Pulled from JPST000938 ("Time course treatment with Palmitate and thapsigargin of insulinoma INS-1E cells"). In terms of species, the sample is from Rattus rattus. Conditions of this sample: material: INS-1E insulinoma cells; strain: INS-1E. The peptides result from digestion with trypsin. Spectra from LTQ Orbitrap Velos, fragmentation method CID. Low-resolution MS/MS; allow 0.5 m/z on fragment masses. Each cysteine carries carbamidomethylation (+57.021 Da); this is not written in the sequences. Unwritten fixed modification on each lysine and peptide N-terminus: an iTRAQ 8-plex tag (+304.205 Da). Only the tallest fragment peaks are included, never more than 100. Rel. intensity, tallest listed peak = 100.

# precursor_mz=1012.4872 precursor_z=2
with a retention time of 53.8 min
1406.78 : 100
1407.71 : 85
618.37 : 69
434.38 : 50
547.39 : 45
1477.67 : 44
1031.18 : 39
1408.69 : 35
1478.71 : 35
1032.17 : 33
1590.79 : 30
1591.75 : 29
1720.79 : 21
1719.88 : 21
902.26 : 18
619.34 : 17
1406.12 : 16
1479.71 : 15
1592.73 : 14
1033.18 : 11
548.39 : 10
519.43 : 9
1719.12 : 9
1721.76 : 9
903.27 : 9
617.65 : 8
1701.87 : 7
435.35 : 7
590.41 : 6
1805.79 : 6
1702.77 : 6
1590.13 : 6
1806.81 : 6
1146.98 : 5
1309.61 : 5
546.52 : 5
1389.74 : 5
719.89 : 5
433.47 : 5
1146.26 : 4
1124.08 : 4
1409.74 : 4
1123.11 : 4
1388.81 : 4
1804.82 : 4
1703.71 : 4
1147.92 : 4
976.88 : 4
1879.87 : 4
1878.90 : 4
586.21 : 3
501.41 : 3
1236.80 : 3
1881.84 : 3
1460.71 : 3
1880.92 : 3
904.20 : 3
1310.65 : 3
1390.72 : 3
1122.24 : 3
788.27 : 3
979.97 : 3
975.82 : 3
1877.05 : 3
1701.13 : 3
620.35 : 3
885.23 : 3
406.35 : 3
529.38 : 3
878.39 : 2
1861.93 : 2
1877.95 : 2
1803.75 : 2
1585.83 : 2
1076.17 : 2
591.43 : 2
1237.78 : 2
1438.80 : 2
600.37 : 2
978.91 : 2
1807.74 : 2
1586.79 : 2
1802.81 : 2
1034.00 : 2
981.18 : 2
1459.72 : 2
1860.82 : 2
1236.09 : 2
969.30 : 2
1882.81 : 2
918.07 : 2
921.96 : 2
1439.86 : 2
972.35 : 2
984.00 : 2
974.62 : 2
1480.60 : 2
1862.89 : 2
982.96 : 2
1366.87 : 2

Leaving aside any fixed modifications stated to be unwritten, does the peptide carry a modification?
Yes. Mods: oxidation on W9.

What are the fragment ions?
ion	m/z
y4	586.21
y5 +W[Oxidation]	788.27
y6 +N	902.26
y7 +E	1031.18
y9 +YD	1309.61
y10 +P	1406.78
y11 +A	1477.67
y12 +L	1590.79
b1 +E	434.38
b2 +L	547.39
b3 +A	618.37
b5 +PY	878.39
b8 +DEN	1236.80
b9 +W[Oxidation]	1438.80
b10 +F	1585.83
y11-H2O	1459.72
y11-NH3	1460.71
b2-H2O	529.38
b3-H2O	600.37
a1	406.35
a2	519.43
a3	590.41
b1 iso1	435.35
b2 iso1	548.39
b3 iso1	619.34
y6 iso1	903.27
y7 iso1	1032.17
b8 iso1	1237.78
y9 iso1	1310.65
y10 iso1	1407.71
b9 iso1	1439.86
y11 iso1	1478.71
b10 iso1	1586.79
y12 iso1	1591.75

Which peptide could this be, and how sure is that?
ELAPYDENW[Oxidation]FYTR
Confidence in the match: highly likely, 90%

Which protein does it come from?
Small ribosomal subunit protein eS19 (Rps19, P17074, Rattus norvegicus), residues 44 to 56 (shared; other genes: 3).